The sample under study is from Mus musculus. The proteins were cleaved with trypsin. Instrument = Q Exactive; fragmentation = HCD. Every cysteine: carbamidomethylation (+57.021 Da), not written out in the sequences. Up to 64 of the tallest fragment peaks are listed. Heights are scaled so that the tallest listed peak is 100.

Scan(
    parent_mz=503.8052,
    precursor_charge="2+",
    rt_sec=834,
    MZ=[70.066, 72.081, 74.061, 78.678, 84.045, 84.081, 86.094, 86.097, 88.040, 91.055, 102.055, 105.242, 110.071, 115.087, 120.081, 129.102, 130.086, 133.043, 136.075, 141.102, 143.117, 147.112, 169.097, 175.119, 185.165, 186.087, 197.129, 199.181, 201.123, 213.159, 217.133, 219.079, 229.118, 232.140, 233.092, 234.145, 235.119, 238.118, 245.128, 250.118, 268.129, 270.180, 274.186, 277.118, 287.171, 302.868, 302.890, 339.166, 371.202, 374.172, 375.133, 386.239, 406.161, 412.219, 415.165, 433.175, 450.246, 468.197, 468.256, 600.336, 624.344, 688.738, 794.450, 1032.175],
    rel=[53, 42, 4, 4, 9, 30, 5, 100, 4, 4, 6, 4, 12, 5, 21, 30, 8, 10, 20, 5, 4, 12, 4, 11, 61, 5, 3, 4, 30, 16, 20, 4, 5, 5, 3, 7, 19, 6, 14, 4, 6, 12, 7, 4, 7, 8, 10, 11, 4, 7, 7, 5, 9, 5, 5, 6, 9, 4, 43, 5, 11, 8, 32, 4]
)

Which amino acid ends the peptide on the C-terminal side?
Residue: lysine (K).

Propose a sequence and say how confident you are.
VIGLGVPHSK (confidence 99%)

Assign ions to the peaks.
- P immonium, 70.066
- V immonium, 72.081
- K-NH3 immonium, 84.081
- L/I immonium, 86.097
- H immonium, 110.071
- y1-H2O, 129.102
- y1-NH3, 130.086
- y1, 147.112
- a2, 185.165
- internal VP, 197.129
- b2, 213.159
- y2, 234.145
- internal PH, 235.119
- b3, 270.180
- y3, 371.202
- y4-H2O, 450.246
- y4, 468.256
- y6, 624.344
- y8, 794.450

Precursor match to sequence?
Theoretical m/z 503.8058; mass error -1.3 ppm.

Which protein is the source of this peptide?
Mitochondrial outer membrane protein SLC25A46 (Slc25a46, Q9CQS4), residues 247 to 256.

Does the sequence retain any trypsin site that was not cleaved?
None were missed.

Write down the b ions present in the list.
b2 and b3.